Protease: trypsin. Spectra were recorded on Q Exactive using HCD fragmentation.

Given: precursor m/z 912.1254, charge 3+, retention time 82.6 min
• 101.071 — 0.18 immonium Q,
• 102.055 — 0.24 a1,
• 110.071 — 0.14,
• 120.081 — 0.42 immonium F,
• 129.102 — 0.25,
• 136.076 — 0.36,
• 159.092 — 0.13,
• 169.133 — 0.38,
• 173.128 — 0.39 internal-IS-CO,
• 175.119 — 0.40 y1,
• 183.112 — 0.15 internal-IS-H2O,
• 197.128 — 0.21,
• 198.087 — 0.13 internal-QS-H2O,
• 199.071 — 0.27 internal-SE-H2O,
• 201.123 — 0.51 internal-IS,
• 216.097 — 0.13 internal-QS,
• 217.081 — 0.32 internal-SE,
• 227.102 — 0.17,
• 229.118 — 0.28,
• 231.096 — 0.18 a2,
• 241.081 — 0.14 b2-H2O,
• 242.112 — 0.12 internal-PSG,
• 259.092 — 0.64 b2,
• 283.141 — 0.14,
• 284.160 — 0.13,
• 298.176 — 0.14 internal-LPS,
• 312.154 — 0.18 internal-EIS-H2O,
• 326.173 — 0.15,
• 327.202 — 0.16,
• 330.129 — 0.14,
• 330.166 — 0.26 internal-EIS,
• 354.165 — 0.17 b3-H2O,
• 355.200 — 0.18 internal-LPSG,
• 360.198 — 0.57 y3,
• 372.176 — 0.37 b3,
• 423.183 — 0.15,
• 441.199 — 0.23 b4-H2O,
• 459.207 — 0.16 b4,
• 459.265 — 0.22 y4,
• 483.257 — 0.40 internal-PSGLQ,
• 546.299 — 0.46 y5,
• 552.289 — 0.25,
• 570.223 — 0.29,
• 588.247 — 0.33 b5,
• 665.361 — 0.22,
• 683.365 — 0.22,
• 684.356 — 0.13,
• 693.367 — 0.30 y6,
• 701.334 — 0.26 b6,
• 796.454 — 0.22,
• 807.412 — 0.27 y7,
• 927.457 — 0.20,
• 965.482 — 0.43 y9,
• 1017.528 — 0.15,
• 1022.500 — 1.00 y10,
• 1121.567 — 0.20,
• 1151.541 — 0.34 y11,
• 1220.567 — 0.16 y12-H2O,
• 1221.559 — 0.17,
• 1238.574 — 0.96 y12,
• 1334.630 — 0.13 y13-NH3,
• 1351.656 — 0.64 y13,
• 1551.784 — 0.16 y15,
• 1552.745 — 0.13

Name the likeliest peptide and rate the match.
#1 EEISELPSGLQSIISEGGTNFSVGQR, 0.99